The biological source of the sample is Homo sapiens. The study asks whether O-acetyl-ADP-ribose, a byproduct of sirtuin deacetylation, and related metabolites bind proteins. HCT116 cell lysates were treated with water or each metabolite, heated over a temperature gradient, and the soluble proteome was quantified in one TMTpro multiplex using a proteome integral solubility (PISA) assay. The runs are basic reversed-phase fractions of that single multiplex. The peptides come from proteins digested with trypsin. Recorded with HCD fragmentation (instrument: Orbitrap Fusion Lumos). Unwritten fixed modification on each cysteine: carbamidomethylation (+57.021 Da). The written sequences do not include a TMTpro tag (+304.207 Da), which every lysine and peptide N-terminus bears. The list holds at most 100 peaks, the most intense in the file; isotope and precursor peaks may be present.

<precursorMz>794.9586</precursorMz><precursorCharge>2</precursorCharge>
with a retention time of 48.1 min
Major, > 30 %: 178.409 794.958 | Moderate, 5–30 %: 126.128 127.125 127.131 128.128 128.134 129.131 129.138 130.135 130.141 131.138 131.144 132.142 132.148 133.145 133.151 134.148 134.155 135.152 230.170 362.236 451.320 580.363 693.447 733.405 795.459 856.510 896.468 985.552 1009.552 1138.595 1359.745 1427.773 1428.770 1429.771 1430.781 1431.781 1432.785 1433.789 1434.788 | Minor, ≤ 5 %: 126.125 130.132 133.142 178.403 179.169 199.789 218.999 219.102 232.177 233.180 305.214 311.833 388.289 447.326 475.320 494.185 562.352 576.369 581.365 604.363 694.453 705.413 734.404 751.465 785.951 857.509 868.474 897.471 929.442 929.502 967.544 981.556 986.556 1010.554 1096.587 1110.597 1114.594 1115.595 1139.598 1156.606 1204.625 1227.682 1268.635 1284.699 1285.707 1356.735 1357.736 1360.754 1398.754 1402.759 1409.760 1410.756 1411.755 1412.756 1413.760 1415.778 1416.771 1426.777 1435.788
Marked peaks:
p^2	794.958
reporter	128.128
reporter	128.134
reporter	131.144
reporter	127.125
reporter	132.148
reporter	129.131
reporter	132.142
p^2 isotope	795.459
reporter	127.131
reporter	129.138
y1	451.320
b5	896.468
reporter	133.151
reporter	131.138
reporter	130.135
reporter	133.145
reporter	126.128
reporter	130.141
reporter	134.148
b7	1138.595
b4	733.405
reporter	135.152
reporter	134.155
b6	1009.552
y4	856.510
y2	580.363
y3	693.447
y5	985.552
b1	362.236
tag ion	305.214
b3	604.363
b2	475.320
y6	1114.594
a5	868.474
p-H2O^2	785.951
b6 isotope	1010.554
a2	447.326
b5 isotope	897.471
b7 isotope	1139.598
y7	1227.682
b4 isotope	734.404
a4	705.413
y2-H2O	562.352
y6-H2O	1096.587
y5-H2O	967.544
reporter	130.132
reporter	133.142
a6	981.556
a7	1110.597
reporter	126.125
y4 isotope	857.509
y5 isotope	986.556
y6 isotope	1115.595
y3 isotope	694.453
y2 isotope	581.365
a3	576.369
Sequences that fit:
1. GLEEYLEK [99%]
Modifications: only the fixed ones; Chemical formula: C60[13C]14H119N11[15N]4O22; Explained intensity: 67%; Bond coverage: 7 of 7; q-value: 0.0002; Source protein: Sorting nexin-27 (SNX27, Q96L92); Position in protein: 238-245; Residues the ladder does not order: none